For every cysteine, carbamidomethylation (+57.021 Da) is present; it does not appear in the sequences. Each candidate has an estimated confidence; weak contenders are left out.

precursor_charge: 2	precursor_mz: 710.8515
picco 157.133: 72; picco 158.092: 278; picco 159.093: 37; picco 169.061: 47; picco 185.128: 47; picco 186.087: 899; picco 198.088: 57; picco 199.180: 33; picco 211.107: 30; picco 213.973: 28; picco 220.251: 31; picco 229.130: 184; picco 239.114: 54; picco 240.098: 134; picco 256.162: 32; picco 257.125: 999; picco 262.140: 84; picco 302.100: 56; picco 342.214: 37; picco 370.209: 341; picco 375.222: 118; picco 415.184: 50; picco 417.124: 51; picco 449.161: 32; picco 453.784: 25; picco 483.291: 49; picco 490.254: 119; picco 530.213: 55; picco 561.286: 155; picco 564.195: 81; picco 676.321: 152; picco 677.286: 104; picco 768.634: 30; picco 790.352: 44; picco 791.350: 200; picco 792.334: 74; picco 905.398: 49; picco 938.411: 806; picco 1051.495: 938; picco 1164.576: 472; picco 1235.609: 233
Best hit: NAAIIFDDADLDK
Certainty: 99%
Modifications: none | Formula: C62H97N15O23 | Theoretical neutral mass: 1419.6882 Da | Error: +0.2 ppm | Cleavages seen: 10 of 12 | Source protein: Aldehyde dehydrogenase domain-containing protein (RvY_14592-1, A0A1D1W0A5) | Location: 260-272 | Organism: Ramazzottius varieornatus | Precursor neutral mass: 1419.688 Da | Stretches of unproven order: N1-A2, D12-K13
Fragment annotation: AI-CO internal 157.133, a2 158.092, b2-NH3 169.061, AI internal 185.128, b2 186.087, a3 229.130, b3-H2O 239.114, b3-NH3 240.098, b3 257.125, y2 262.140, DDA internal 302.100, a4 342.214, b4 370.209, y3 375.222, DADL internal 415.184, DDAD internal 417.124, b5 483.291, y4 490.254, y5 561.286, y6 676.321, y7 791.350, y8 938.411, y9 1051.495, y10 1164.576, y11 1235.609

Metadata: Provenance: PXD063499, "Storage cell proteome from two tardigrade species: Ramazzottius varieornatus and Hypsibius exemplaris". Organisms in this study: Ramazzottius varieornatus and Hypsibius exemplaris. Two tardigrade species with different desiccation tolerance were compared by proteomics of their isolated storage cells, aiming to identify protein differences that could explain the tolerance disparity. Storage cells were isolated from starved adult animals of each species. Conditions of this sample: material: storage cells; treatment: starved 48 h. Protease used: trypsin. The mass spectrometer used was Orbitrap Exploris 480, with HCD as the fragmentation method.